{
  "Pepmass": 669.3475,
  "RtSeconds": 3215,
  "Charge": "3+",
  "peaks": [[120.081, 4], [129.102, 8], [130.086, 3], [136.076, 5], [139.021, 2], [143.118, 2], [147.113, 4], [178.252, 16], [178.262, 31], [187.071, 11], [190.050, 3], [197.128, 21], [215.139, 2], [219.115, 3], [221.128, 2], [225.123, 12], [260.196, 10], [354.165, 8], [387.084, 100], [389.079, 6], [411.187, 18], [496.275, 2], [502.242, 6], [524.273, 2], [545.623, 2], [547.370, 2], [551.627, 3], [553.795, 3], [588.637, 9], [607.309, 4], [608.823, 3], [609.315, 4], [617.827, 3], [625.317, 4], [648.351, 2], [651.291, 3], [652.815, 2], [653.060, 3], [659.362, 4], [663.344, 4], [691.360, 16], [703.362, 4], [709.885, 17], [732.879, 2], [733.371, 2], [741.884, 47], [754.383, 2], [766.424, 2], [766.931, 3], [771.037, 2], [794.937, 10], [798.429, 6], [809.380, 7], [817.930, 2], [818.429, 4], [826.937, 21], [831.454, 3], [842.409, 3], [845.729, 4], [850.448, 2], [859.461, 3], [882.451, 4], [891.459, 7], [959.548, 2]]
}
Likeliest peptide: [Gln->pyro-Glu]-QLEGLTFQM[Oxidation]KKNAEELK (99%)
Modifications: cyclisation to pyroglutamate on the N-terminus and oxidation on M9; Theoretical neutral mass: 2005.0190 Da; Intensity explained: 57%; Cleavages seen: 12 of 16; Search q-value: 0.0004; Taxon: Homo sapiens; Precursor neutral mass: 2005.021 Da
Ions assigned:
mz,ion
741.884,y12^2+
197.128,a2
826.937,y14^2+
411.187,b4
709.885,y12-64^2+
691.360,y11^2+
225.123,b2
187.071,int EG
260.196,y2
794.937,y14-64^2+
129.102,y1-18
354.165,b3
891.459,y15^2+
798.429,y13^2+
663.344,prec-18^3+
659.362,y11-64^2+
147.113,y1
120.081,immonium F
609.315,y10-17^2+
625.317,b6
818.429,y14-17^2+
607.309,b6-18
703.362,y6
859.461,y15-64^2+
551.627,y14^3+
617.827,y10^2+
130.086,y1-17
608.823,y10-18^2+
553.795,y9^2+
766.931,y13-64^2+ 13C
831.454,y7
215.139,int LT
754.383,b7-18
817.930,y14-18^2+
732.879,y12-18^2+
733.371,y12-17^2+
496.275,a5
766.424,y13-64^2+
959.548,y8
524.273,b5

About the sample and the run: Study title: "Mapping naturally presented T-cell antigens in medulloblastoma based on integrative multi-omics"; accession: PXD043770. The sample derives from Homo sapiens. Experimental condition: material: brain tumor tissue; clinical group: medulloblastoma; extract: HLA class II immunoprecipitation (Tü39 and L243). Keep in mind that nobody digested this sample with a protease before measuring it. Fragmentation: HCD; instrument: Orbitrap Fusion Lumos.